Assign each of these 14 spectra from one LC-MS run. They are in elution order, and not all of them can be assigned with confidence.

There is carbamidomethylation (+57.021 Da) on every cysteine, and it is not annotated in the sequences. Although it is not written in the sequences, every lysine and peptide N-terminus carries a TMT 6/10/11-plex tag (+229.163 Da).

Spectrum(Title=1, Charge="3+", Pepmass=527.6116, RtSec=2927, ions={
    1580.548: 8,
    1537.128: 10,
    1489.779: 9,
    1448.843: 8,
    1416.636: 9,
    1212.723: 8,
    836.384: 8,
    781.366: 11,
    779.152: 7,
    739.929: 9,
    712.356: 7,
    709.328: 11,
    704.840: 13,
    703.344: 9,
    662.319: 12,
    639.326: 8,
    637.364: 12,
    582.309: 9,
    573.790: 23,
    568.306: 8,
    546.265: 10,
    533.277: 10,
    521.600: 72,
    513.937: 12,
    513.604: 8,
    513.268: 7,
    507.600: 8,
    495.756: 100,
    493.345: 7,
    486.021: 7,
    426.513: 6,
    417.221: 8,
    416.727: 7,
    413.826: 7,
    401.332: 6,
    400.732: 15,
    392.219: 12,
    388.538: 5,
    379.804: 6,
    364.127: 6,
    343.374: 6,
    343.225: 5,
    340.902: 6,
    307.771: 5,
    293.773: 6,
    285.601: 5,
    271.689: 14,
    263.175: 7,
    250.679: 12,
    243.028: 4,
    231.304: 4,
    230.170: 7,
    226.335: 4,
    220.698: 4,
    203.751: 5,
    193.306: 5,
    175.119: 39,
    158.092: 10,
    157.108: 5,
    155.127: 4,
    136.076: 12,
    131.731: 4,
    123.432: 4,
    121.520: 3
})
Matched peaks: y1 (175.119), y3 (417.221), y4 (546.265), y5 (709.328), b2²⁺ (271.689), b4²⁺ (400.732), b7²⁺ (582.309), b8²⁺ (639.326), y1-H2O (157.108), y1-NH3 (158.092), b2-NH3²⁺ (263.175), b4-NH3²⁺ (392.219), b7-NH3²⁺ (573.790), precursor-NH3³⁺ (521.600), immonium Y (136.076), cleaved tag (230.170)
Proposed peptides:
* RREEAYENQR selected as M+1, probability 0.99
Species: Homo sapiens; Precursor neutral mass: 1579.813 Da (M+1 peak)

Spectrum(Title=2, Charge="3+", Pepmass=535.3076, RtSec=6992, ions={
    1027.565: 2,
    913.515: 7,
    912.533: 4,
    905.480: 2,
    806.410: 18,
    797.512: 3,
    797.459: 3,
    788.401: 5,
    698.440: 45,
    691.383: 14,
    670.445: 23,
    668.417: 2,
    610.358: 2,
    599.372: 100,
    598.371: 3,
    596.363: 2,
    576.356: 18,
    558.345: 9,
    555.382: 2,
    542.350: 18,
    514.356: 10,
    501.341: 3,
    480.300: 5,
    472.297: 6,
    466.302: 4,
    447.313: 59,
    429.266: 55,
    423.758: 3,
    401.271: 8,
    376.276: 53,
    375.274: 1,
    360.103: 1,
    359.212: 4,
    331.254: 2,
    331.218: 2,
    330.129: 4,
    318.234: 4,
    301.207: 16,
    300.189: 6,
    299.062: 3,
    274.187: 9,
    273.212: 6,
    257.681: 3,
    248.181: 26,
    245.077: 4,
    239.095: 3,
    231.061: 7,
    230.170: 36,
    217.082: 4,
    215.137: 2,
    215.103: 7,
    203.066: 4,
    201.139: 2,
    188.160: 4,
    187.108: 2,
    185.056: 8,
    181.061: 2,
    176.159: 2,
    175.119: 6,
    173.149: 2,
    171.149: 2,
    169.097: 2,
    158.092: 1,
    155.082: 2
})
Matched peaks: y1 (376.276), y2 (447.313), y3 (576.356), y4 (691.383), y5 (806.410), y6 (905.480), b1 (301.207), b2 (429.266), b3 (542.350), b4 (599.372), b5 (698.440), b6 (797.512), b7 (912.533), b8 (1027.565), y3-H2O (558.345), y5-H2O (788.401), a1 (273.212), a2 (401.271), a3 (514.356), a5 (670.445), internal VD-CO (187.108), internal DD-CO (203.066), internal VD (215.103), internal DE-CO (217.082), internal DD (231.061), internal DE (245.077), internal VDD (330.129), internal DDE (360.103), cleaved tag (230.170)
Proposed peptides:
* AQIGVVDDEAK selected as M+1, probability 0.99
Species: Homo sapiens; Precursor neutral mass: 1602.901 Da (M+1 peak)

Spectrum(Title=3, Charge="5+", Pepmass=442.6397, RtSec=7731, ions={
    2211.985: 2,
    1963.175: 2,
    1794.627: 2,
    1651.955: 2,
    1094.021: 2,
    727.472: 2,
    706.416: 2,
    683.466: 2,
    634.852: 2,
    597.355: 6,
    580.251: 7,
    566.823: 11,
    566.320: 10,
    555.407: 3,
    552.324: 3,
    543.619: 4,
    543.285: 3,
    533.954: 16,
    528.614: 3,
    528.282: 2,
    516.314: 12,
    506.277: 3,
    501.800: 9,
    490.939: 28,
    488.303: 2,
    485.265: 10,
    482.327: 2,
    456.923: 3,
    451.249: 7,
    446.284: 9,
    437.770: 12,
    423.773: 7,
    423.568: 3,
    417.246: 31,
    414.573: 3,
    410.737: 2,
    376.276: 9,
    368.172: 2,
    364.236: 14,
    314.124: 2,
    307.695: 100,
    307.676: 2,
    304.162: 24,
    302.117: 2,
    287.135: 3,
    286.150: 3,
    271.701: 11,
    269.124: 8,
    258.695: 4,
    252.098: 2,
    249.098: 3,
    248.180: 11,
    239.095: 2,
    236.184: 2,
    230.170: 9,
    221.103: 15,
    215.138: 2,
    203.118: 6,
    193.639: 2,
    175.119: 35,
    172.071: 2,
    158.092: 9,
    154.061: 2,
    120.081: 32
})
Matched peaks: y1 (175.119), y2 (304.162), y3 (417.246), y4 (516.314), b1²⁺ (193.639), b3²⁺ (307.695), b4 (727.472), b4²⁺ (364.236), b5²⁺ (437.770), b6²⁺ (501.800), b7²⁺ (566.320), b8²⁺ (634.852), b8³⁺ (423.568), y1-NH3 (158.092), y2-H2O (286.150), y2-NH3 (287.135), b2-NH3 (482.327), b3-NH3 (597.355), immonium F (120.081), cleaved tag (230.170), b7²⁺ isotope (566.823)
Proposed peptides:
* RLDLFQEHM(ox)FEVLER selected as M+2, probability 0.90
Species: Homo sapiens; Precursor neutral mass: 2208.162 Da (M+2 peak)

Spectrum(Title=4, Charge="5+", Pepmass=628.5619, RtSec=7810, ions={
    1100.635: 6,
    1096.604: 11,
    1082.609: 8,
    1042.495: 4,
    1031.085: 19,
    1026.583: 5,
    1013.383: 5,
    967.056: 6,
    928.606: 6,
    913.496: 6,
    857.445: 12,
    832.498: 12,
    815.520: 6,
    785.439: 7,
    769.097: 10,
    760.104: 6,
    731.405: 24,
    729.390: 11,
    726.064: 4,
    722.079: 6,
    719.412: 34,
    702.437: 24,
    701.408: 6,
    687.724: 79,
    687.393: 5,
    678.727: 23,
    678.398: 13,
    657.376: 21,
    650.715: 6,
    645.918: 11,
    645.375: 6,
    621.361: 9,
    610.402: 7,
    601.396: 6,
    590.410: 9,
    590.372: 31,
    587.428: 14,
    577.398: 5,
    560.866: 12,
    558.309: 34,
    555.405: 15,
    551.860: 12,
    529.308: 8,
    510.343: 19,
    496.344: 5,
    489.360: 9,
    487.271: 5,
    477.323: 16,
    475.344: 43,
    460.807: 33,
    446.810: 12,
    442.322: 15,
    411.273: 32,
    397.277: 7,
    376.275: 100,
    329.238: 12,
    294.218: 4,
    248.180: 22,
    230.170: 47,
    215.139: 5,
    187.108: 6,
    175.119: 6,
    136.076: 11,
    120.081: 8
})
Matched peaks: y1 (376.275), y2 (475.344), y3 (590.372), y4 (719.412), y5 (832.498), b1 (587.428), b1²⁺ (294.218), b3²⁺ (411.273), b4²⁺ (460.807), b5²⁺ (510.343), b6²⁺ (560.866), b7²⁺ (610.402), b8²⁺ (645.918), b13³⁺ (621.361), b14²⁺ (967.056), b15²⁺ (1031.085), b15³⁺ (687.724), b16²⁺ (1096.604), b16³⁺ (731.405), b17³⁺ (769.097), y4-H2O (701.408), b6-H2O²⁺ (551.860), b7-H2O²⁺ (601.396), cleaved tag (230.170)
Proposed peptides:
* KPHVVTVAGENRDAQMLIEDVK selected as M+2, probability 0.99
Species: Homo sapiens; Precursor neutral mass: 3137.773 Da (M+2 peak)

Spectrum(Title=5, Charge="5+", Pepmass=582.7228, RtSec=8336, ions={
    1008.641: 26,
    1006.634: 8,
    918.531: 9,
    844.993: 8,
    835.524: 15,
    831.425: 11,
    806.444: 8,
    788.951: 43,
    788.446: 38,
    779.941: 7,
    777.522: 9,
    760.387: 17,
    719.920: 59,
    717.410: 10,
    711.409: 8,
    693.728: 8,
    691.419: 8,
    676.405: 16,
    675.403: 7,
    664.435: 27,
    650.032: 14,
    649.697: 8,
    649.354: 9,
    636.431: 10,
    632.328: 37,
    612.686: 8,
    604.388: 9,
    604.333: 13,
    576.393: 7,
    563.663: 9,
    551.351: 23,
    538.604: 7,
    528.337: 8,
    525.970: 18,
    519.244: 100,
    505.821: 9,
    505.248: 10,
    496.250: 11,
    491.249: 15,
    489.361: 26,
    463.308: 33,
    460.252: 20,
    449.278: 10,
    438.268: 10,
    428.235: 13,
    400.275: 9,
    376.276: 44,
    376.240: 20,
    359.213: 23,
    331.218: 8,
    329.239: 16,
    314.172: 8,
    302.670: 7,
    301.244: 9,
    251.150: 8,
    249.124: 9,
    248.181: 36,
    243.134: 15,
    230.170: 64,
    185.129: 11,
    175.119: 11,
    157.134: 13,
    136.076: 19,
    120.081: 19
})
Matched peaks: y1 (376.276), y2 (489.361), y3 (604.388), y5²⁺ (449.278), y6²⁺ (505.821), y9²⁺ (676.405), y10²⁺ (719.920), y11²⁺ (788.446), y11³⁺ (525.970), y12²⁺ (844.993), y12³⁺ (563.663), y13²⁺ (918.531), y13³⁺ (612.686), b1 (359.213), b2 (519.244), b3 (632.328), b4 (760.387), b5 (831.425), y10-NH3²⁺ (711.409), y11-NH3²⁺ (779.941), a1 (331.218), a2 (491.249), a3 (604.333), internal AL-CO (157.134), internal AL (185.129), internal LE (243.134), internal LH (251.150), internal ALE (314.172), immonium F (120.081), cleaved tag (230.170), y11²⁺ isotope (788.951)
Proposed peptides:
* ECLQALEFLHSNQVIHRDIK selected as M+1, probability 0.99
Species: Homo sapiens; Precursor neutral mass: 2908.578 Da (M+1 peak)

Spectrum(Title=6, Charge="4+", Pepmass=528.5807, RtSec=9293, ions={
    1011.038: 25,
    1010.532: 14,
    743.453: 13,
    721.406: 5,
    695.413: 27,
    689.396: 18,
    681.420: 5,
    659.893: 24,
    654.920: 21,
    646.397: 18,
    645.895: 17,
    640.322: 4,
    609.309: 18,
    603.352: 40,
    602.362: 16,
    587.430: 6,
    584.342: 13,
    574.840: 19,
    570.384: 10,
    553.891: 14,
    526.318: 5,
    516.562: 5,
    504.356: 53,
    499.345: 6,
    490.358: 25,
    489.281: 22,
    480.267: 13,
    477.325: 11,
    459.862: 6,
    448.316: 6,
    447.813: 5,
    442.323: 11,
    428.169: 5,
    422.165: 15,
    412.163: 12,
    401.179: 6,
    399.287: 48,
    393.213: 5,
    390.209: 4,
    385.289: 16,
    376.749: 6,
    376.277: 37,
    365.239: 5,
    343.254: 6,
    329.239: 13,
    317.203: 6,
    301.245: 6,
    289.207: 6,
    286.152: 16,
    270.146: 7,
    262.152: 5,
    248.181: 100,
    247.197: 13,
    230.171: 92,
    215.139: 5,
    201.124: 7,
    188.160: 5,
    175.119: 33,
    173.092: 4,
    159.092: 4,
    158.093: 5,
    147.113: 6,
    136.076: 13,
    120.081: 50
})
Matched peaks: y1 (175.119), y2 (262.152), y3 (390.209), y4 (489.281), y5 (602.362), y6 (689.396), b1 (587.430), b3²⁺ (399.287), b4²⁺ (447.813), b5²⁺ (504.356), b6²⁺ (553.891), b8²⁺ (654.920), y1-NH3 (158.093), cleaved tag (230.171), b4²⁺ isotope (448.316)
Proposed peptides:
* KPLPLVSDLSLVQSR selected as M+1, probability 0.99
Species: Homo sapiens; Precursor neutral mass: 2110.294 Da (M+1 peak)

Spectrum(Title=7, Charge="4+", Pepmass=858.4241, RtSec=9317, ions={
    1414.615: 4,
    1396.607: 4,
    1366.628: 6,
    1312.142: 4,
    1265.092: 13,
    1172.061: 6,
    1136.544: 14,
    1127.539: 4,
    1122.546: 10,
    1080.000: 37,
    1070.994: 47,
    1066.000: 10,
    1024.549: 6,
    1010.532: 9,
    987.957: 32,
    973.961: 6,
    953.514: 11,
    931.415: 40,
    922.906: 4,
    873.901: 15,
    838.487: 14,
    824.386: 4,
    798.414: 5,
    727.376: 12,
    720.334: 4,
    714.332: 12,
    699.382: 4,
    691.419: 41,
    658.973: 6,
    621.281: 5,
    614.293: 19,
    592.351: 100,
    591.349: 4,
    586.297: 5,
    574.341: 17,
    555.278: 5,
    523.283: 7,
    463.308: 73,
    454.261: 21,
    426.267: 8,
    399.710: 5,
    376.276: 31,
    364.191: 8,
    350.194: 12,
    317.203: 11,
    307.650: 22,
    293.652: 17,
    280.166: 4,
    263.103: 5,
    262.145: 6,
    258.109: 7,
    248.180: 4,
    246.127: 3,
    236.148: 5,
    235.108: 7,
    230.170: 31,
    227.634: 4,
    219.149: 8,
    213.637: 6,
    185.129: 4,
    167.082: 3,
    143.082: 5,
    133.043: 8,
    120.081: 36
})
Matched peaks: y1 (376.276), y2 (463.308), y3 (592.351), y4 (691.419), y5 (838.487), y6 (953.514), y7 (1024.549), b1 (317.203), b2 (454.261), b2²⁺ (227.634), b3 (614.293), b3²⁺ (307.650), b4 (727.376), b4²⁺ (364.191), b5 (798.414), b5²⁺ (399.710), b10 (1366.628), y3-H2O (574.341), a2 (426.267), a3 (586.297), a4 (699.382), internal AA (143.082), internal IA (185.129), internal DF-CO (235.108), internal AAD (258.109), internal DF (263.103), internal PSLAAD (555.278), immonium F (120.081), immonium C(cam) (133.043), cleaved tag (230.170)
Proposed peptides:
* SHCIAEVEND(-h2o)EM(ox)PADLPSLAADFVESK, probability 0.25
* SHCIAE(-h2o)VENDEM(ox)PADLPSLAADFVESK, probability 0.20
* SHCIAEVE(-h2o)NDEM(ox)PADLPSLAADFVESK, probability 0.20
* SHCIAEVENDEM(ox)PAD(-h2o)LPSLAADFVESK, probability 0.05
The fragments leave the site open.
Precursor neutral mass: 3429.667 Da

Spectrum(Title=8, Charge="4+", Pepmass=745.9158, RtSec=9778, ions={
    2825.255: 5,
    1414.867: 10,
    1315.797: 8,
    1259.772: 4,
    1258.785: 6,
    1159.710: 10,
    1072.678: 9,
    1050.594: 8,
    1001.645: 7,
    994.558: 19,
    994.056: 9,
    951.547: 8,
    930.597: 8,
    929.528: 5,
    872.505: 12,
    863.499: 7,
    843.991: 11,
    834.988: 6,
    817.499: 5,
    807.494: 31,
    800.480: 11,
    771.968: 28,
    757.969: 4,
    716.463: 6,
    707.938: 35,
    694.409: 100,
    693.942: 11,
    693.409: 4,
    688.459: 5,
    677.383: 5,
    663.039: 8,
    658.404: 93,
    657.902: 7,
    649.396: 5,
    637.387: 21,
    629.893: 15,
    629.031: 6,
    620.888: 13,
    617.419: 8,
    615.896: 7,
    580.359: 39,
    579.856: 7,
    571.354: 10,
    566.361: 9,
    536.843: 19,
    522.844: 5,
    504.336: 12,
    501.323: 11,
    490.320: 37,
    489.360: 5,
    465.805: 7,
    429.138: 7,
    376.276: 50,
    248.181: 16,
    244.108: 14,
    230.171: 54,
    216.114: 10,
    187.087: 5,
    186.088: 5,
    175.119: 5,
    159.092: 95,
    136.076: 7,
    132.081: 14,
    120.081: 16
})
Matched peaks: y1 (376.276), y2 (490.320), y3 (637.387), y4 (694.409), y5 (807.494), y7 (1050.594), b4 (930.597), b4²⁺ (465.805), b5 (1001.645), b5²⁺ (501.323), b6 (1072.678), b6²⁺ (536.843), b7 (1159.710), b7²⁺ (580.359), b8 (1258.785), b8²⁺ (629.893), b9 (1315.797), b9²⁺ (658.404), b10 (1414.867), b10²⁺ (707.938), b11²⁺ (771.968), b12²⁺ (800.480), b13²⁺ (843.991), b14²⁺ (872.505), b16²⁺ (994.056), y4-NH3 (677.383), b7-H2O²⁺ (571.354), b8-H2O²⁺ (620.888), b9-H2O²⁺ (649.396), b13-H2O²⁺ (834.988), b14-H2O²⁺ (863.499), internal QG (186.088), internal GW-CO (216.114), internal GW (244.108), immonium F (120.081), immonium W (159.092), cleaved tag (230.171), b16²⁺ isotope (994.558)
Proposed peptides:
* EKLTAASVGVQGSGWGWLGFNK selected as M+1, probability 0.90
Species: Homo sapiens; Precursor neutral mass: 2979.634 Da (M+1 peak)

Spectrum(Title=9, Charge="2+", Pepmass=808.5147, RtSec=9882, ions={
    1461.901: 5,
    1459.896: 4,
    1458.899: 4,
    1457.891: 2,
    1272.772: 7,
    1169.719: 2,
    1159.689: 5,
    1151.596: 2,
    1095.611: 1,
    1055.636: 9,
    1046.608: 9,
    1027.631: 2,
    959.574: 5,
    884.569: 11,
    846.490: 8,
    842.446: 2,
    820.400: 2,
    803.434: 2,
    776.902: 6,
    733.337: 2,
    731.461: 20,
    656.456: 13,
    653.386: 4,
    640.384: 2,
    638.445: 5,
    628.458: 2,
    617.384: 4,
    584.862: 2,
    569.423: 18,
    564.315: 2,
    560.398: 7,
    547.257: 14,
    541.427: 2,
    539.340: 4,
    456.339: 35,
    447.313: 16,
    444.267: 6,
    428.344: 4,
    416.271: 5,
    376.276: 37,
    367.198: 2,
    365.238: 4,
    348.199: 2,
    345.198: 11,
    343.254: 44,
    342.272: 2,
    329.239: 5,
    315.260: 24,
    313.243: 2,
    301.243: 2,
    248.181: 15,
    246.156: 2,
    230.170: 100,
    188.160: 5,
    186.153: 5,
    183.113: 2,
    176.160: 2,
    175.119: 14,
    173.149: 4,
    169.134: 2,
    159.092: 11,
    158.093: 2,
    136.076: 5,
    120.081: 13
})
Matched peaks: y1 (376.276), y2 (447.313), y3 (560.398), y5 (731.461), y6 (846.490), y7 (959.574), y8 (1046.608), y9 (1159.689), y10 (1272.772), b1 (343.254), b2 (456.339), b3 (569.423), b4 (656.456), b6 (884.569), b8 (1055.636), b4-H2O (638.445), a1 (315.260), a2 (428.344), a3 (541.427), a4 (628.458), a8 (1027.631), cleaved tag (230.170)
Proposed peptides:
* ILLSLDGNLAK selected as M+1, probability 0.99
Species: Homo sapiens; Precursor neutral mass: 1615.015 Da (M+1 peak)

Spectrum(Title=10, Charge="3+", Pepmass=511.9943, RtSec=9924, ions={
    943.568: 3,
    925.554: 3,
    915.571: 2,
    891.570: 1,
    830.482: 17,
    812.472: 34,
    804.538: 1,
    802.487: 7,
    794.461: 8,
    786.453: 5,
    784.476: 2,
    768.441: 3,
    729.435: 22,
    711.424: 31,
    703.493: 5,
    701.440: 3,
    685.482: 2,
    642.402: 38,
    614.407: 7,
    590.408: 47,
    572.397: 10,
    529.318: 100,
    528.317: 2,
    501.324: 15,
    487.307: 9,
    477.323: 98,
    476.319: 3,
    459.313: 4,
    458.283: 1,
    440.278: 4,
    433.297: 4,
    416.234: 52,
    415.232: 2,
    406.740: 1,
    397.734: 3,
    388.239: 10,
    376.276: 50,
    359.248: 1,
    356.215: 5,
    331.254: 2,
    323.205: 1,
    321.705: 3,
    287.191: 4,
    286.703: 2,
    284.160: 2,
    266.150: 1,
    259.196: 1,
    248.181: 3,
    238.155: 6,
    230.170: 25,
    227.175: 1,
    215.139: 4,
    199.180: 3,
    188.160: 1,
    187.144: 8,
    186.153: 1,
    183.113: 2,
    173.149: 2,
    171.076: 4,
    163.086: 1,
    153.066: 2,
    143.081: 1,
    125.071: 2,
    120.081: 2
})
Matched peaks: y1 (376.276), y2 (477.323), y3 (590.408), y4 (703.493), y5 (804.538), y6 (891.570), b1 (287.191), b2 (416.234), b3 (529.318), b4 (642.402), b5 (729.435), b6 (830.482), b7 (943.568), y1-NH3 (359.248), y2-H2O (459.313), y3-H2O (572.397), y3-H2O²⁺ (286.703), y4-H2O (685.482), b5-H2O (711.424), b6-H2O (812.472), b7-H2O (925.554), a1 (259.196), a2 (388.239), a3 (501.324), a4 (614.407), a5 (701.440), a6 (802.487), a7 (915.571), internal TL-CO (187.144), internal LL-CO (199.180), internal TL (215.139), internal LL (227.175), internal ELL (356.215), cleaved tag (230.170)
Proposed peptides:
* GELLSTLLTK selected as M+1, probability 0.99
Species: Homo sapiens; Precursor neutral mass: 1532.961 Da (M+1 peak)

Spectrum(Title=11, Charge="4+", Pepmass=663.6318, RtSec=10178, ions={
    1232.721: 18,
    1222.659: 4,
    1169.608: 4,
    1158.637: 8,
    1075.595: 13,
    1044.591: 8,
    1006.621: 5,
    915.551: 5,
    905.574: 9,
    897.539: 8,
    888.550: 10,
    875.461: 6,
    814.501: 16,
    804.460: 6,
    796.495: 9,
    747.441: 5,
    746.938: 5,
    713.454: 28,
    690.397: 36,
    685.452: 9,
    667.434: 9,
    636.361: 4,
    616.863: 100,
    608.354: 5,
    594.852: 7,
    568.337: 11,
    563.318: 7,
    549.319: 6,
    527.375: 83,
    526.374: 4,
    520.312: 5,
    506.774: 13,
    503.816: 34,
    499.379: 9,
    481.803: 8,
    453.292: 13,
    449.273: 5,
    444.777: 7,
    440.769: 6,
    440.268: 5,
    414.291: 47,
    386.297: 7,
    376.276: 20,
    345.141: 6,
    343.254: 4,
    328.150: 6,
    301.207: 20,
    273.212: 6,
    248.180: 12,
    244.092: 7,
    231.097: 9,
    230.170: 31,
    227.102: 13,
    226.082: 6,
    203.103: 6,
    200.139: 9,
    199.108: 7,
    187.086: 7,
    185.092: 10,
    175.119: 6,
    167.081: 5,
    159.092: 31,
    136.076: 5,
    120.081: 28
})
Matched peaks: y1 (376.276), y5 (905.574), y5²⁺ (453.292), y6 (1006.621), y6²⁺ (503.816), y7²⁺ (568.337), y8 (1232.721), y8²⁺ (616.863), y9²⁺ (690.397), y10²⁺ (746.938), b1 (301.207), b2 (414.291), b3 (527.375), b4 (713.454), b5 (814.501), b6 (915.551), b7 (1044.591), b8 (1158.637), y5-NH3 (888.550), y5-NH3²⁺ (444.777), y8-NH3²⁺ (608.354), b5-H2O (796.495), b6-H2O (897.539), a1 (273.212), a2 (386.297), a3 (499.379), internal TT-H2O (185.092), internal TP (199.108), internal TT (203.103), internal EN-H2O (226.082), internal PE (227.102), internal TE (231.097), internal EN (244.092), internal PET (328.150), internal TEN (345.141), immonium F (120.081), immonium Y (136.076), immonium W (159.092), cleaved tag (230.170), y10²⁺ isotope (747.441)
Proposed peptides:
* ALLWTTENLFPETPYLRK selected as M+1, probability 0.99
Species: Homo sapiens; Precursor neutral mass: 2650.498 Da (M+1 peak)

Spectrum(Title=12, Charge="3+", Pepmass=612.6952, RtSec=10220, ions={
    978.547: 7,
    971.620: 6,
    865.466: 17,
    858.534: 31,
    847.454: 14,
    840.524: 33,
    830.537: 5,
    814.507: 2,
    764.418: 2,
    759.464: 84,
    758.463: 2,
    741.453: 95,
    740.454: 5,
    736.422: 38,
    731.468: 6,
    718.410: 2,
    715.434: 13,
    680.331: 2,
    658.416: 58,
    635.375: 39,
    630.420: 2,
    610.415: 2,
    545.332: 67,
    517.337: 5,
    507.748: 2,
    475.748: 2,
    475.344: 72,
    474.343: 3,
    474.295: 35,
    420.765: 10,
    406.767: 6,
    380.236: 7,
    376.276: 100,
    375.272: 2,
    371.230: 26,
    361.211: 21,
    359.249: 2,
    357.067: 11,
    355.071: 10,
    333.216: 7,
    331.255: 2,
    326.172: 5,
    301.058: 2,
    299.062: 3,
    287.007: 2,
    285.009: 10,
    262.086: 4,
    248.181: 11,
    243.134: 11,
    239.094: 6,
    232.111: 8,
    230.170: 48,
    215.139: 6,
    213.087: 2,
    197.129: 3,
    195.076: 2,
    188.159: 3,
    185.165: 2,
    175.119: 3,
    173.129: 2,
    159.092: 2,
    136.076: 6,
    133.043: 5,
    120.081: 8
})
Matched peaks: y1 (376.276), y2 (475.344), y3 (635.375), y4 (736.422), y5 (865.466), y6 (978.547), b1 (361.211), b2 (474.295), b3 (545.332), b4 (658.416), b5 (759.464), b6 (858.534), b7 (971.620), y1-NH3 (359.249), y4-H2O (718.410), y5-H2O (847.454), b5-H2O (741.453), b6-H2O (840.524), a1 (333.216), a3 (517.337), a4 (630.420), a5 (731.468), a6 (830.537), internal LT-H2O (197.129), internal LT (215.139), internal LE (243.134), internal TC (262.086), immonium C(cam) (133.043), cleaved tag (230.170)
Proposed peptides:
* MLALTVLETCVK, probability 0.99
Error: -1.5 ppm; Precursor neutral mass: 1835.064 Da; Peptide ends: one end was not made by the enzyme

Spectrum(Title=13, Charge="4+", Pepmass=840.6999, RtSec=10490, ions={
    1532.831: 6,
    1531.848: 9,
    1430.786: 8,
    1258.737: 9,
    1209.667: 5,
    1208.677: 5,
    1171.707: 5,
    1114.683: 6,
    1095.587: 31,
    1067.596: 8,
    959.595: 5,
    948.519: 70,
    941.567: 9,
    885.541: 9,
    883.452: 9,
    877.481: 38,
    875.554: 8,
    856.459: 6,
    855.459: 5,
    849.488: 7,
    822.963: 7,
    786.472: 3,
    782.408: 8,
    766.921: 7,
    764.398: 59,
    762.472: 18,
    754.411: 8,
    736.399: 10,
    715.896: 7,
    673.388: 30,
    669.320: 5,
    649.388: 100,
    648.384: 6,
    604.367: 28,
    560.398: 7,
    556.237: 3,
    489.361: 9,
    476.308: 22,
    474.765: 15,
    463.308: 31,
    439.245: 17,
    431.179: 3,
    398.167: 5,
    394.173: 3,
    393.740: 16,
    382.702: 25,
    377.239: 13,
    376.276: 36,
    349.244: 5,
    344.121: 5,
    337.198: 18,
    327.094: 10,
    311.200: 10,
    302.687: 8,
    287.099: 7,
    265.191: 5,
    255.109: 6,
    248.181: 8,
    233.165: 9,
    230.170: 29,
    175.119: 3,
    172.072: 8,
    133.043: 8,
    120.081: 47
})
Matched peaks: y1 (376.276), y2 (463.308), y3 (649.388), y4 (762.472), y5 (875.554), b1 (377.239), b2 (476.308), b3 (604.367), b4 (764.398), b5 (877.481), b6 (948.519), b7 (1095.587), b8 (1208.677), y8-CH4SO (1114.683), y9-CH4SO (1171.707), y10-CH4SO (1258.737), y12-CH4SO (1430.786), a1 (349.244), a4 (736.399), a5 (849.488), a7 (1067.596), internal GN (172.072), internal NGD (287.099), internal GNGD (344.121), immonium F (120.081), immonium C(cam) (133.043), cleaved tag (230.170)
Proposed peptides:
* FVQCLAFLGNGDVLTGDSGGVM(ox)LIWSK selected as M+1, probability 0.75
* FVQCLAFLGN(deam)GDVLTGDSGGVM(ox)LIWSK, probability 0.15
The extra dalton could be deamidation or an isotope peak.
Species: Homo sapiens; Precursor neutral mass: 3358.770 Da (M+1 peak)

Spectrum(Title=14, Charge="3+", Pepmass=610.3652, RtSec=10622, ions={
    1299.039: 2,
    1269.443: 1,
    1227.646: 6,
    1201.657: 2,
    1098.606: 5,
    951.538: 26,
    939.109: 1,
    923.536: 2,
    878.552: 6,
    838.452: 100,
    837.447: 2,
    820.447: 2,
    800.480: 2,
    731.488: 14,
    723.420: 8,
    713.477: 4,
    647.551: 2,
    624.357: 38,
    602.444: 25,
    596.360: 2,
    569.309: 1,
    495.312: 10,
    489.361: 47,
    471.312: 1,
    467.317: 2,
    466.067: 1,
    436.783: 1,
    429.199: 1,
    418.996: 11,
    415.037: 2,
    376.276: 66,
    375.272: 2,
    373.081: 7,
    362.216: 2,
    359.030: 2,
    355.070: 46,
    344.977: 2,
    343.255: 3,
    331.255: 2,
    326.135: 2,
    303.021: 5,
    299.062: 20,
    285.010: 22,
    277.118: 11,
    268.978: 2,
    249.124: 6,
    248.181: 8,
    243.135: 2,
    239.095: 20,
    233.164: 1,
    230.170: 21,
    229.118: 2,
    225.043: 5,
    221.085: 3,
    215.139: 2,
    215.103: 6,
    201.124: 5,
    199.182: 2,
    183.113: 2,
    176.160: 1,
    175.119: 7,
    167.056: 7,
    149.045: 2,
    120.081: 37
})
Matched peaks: y1 (376.276), y2 (489.361), y3 (602.444), y4 (731.488), y5 (878.552), b3 (495.312), b4 (624.357), b5 (723.420), b6 (838.452), b7 (951.538), b8 (1098.606), b9 (1227.646), y4-H2O (713.477), b6-H2O (820.447), a3 (467.317), a4 (596.360), a7 (923.536), internal EV-CO (201.124), internal VD (215.103), internal EL-CO (215.139), internal EV (229.118), internal EL (243.135), internal FE-CO (249.124), internal FE (277.118), immonium F (120.081), cleaved tag (230.170)
Proposed peptides:
* PPAEVDIFELLK, probability 0.99
Error: -0.8 ppm; Species: Homo sapiens; Precursor neutral mass: 1828.074 Da; Peptide ends: one end was not made by the enzyme

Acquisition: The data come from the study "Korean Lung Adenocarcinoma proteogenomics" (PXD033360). Derived from Homo sapiens. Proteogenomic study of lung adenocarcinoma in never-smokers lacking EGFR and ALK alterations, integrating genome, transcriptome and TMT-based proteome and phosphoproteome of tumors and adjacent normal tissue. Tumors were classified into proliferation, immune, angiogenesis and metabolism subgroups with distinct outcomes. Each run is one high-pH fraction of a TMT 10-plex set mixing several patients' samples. The sample: material: lung tissue; clinical group: never-smoker lung adenocarcinoma without EGFR or ALK alteration; extract: tryptic peptides, high-pH reversed-phase fraction, global proteome; fraction: 3. The proteins underwent trypsin digestion. The measurements used Q Exactive as the mass spectrometer and HCD for fragmentation.